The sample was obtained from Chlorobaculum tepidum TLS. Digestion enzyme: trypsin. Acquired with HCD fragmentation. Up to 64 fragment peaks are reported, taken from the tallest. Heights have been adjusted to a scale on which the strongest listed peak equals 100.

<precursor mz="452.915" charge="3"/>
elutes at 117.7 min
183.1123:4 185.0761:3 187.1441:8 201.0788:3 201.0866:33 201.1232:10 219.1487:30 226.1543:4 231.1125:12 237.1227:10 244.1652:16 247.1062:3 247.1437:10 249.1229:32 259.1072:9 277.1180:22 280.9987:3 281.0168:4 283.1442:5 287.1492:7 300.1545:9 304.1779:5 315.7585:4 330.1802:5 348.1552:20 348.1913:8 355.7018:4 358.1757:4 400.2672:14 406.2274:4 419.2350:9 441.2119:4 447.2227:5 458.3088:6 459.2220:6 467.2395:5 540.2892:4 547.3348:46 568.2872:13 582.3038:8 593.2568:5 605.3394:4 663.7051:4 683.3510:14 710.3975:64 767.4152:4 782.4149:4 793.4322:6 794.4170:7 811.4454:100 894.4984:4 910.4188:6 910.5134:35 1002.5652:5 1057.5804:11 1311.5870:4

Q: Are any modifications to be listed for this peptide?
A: No, none.

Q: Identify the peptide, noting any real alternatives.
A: {"VAEFVTYFRPK": 0.99}

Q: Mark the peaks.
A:
mz,ion
183.1123,int. VT-H2O
201.0866,int. AE
201.1232,int. VT
219.1487,int. FV-CO
226.1543,y2-H2O
244.1652,y2
247.1437,int. FV
249.1229,int. EF-CO
259.1072,int. EF-H2O
277.1180,int. EF
300.1545,b3
304.1779,int. FR
330.1802,int. FVT-H2O
348.1552,int. AEF
348.1913,int. FVT
355.7018,y5++
400.2672,y3
406.2274,y6++
447.2227,b4
467.2395,int. YFR
547.3348,y4
568.2872,int. TYFR
710.3975,y5
793.4322,y6-H2O
794.4170,y6-NH3
811.4454,y6
910.5134,y7
1057.5804,y8

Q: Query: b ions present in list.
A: b3 and b4.